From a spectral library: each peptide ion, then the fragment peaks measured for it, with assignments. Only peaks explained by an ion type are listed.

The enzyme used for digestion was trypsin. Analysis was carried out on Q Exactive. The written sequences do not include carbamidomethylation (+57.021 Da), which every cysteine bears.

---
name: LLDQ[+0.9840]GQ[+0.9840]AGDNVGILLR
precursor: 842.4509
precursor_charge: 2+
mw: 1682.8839
peaks:
  175.119: 65  # y1
  187.071: 21  # int Q[+0.9840]G
  199.180: 64  # a2
  201.123: 25  # int LD-CO
  217.081: 14  # int DQ[+0.9840]-CO
  227.175: 26  # b2
  229.118: 20  # int LD
  244.092: 14  # int AGD
  245.077: 24  # int DQ[+0.9840]
  288.202: 20  # y2
  342.201: 29  # b3
  401.286: 24  # y3
  571.391: 33  # y5
  670.459: 23  # y6
  784.502: 64  # y7
  899.533: 25  # y8
  956.551: 100  # y9
  1027.589: 86  # y10
  1156.634: 26  # y11
  1213.655: 47  # y12
  1342.697: 17  # y13
  1457.729: 40  # y14
Confidence in the match: near certain, 98%